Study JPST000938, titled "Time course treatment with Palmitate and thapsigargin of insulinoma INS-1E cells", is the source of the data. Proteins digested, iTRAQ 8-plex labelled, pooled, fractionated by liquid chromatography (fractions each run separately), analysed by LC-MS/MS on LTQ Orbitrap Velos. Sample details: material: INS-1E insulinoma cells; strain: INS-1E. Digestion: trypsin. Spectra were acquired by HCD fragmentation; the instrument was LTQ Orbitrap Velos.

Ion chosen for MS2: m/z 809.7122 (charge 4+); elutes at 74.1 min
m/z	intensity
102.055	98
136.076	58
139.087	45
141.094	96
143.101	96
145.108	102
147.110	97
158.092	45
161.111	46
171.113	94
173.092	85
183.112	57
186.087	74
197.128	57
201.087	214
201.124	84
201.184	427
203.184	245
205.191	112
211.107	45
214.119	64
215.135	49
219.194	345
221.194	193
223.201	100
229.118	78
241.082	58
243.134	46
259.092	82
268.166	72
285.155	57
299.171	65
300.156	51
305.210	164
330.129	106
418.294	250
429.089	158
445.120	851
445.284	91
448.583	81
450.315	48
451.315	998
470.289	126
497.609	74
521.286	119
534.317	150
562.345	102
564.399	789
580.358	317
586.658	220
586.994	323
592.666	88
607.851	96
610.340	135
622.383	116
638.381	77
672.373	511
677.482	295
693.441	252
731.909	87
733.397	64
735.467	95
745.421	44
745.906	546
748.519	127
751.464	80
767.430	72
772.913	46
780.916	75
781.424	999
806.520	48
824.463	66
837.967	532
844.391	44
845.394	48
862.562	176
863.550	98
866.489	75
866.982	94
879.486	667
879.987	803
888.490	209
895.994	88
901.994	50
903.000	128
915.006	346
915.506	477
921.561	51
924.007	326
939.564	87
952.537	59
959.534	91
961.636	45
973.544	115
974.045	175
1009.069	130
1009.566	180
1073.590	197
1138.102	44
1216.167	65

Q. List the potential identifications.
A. {"[+304.2054]-SK[+304.2054]DQFEFALTAVAEEVNAILK[+304.2054]": "99%"}

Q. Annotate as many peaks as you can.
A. 102.055 imm. E; 158.092 NA-CO internal; 171.113 AV internal; 173.092 TA internal; 186.087 NA internal; 197.128 LT-H2O internal; 201.087 AE internal; 201.124 EV-CO internal; 211.107 EV-H2O internal; 214.119 VN internal; 215.135 LT internal; 229.118 EV internal; 241.082 EE-H2O internal; 259.092 EE internal; 285.155 VNA internal; 299.171 NAI internal; 300.156 VAE internal; 305.210 cleaved tag; 330.129 AEE internal; 451.315 y1; 470.289 b3++; 534.317 b4++; 564.399 y2; 607.851 b5++; 672.373 b6++; 677.482 y3; 745.906 b7++; 748.519 y4; 772.913 b8-NH3++; 781.424 b8++; 837.967 b9++; 862.562 y5; 863.550 y5 isotope; 879.486 b10-H2O++; 879.987 b10-NH3++; 888.490 b10++; 915.006 b11-H2O++; 915.506 b11-NH3++; 921.561 b3-H2O; 924.007 b11++; 939.564 b3; 961.636 y6; 973.544 b12++; 974.045 b12++ isotope; 1009.069 b13++; 1009.566 b13++ isotope; 1073.590 b14++; 1138.102 b15++

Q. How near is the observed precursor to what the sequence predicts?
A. The error is -2.2 ppm relative to the theoretical m/z of 809.7140.

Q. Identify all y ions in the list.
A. y1, y2, y3, y4, y5 and y6.

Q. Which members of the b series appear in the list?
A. b3, b4, b5, b6, b7, b8, b9, b10, b11, b12, b13, b14 and b15.